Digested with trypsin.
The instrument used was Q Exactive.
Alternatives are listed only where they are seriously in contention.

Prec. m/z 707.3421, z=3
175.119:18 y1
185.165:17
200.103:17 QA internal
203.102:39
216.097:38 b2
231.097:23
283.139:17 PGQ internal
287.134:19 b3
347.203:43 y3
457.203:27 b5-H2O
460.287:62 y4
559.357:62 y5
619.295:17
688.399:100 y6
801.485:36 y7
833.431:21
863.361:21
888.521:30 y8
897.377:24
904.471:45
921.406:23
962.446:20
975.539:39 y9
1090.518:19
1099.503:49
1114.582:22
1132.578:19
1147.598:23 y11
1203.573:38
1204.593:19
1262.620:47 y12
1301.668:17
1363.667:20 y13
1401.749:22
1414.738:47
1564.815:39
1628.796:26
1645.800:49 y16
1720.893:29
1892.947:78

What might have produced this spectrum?
#1 SQATSPGQTN[+0.9840]GDSSLEVLATR, probability 98%